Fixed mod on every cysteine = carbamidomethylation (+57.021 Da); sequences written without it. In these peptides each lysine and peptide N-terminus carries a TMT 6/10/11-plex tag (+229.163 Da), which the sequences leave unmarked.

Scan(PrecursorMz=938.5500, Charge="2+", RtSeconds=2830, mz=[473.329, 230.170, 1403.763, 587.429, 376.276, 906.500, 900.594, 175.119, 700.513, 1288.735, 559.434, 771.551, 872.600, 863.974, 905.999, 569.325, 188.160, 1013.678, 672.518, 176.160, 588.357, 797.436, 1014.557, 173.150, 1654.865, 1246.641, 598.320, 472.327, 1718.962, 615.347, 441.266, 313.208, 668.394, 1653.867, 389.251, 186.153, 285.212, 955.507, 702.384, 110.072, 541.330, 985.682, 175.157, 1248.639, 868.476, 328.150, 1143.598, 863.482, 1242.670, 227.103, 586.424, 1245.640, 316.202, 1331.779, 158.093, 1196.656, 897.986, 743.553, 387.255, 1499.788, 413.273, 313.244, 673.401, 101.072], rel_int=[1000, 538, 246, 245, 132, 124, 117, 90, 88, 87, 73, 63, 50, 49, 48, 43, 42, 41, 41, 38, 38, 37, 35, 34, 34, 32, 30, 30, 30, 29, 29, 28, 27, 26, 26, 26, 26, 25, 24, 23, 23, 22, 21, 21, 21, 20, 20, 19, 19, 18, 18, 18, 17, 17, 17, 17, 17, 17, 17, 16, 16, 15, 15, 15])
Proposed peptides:
1) KIAELCDDPK: 99%
Molecular formula: C74[13C]12H145N16[15N]3O24S
Calculated mass: 1875.0744 Da
Precursor error: +5.9 ppm
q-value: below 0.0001
Protein's organism: Mus musculus
Neutral mass: 1875.085 Da
Residues whose order the peaks leave open: C6-D7
Identified fragments: 376.276 is y1, 473.329 is y2, 588.357 is y3, 587.429 is b1, 700.513 is b2, 771.551 is b3, 900.594 is b4, 1013.678 is b5, 1288.735 is b7, 1403.763 is b8, 702.384 is b8++, 559.434 is a1, 672.518 is a2, 743.553 is a3, 872.600 is a4, 985.682 is a5, 230.170 is intact tag
Likely interfering peptide: M(+15.99)QQVEASLQPETLR [z=2] - 175.119 is y1, 389.251 is y3, 615.347 is y5, 1014.557 is y9, 1143.598 is y10, 1242.670 is y11

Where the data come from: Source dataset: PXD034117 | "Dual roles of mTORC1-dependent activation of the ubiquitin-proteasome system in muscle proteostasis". Organism: Mus musculus. The sample: material: skeletal muscle. Peptides were produced with trypsin as the protease. Tandem mass spectra were obtained on Q Exactive HF.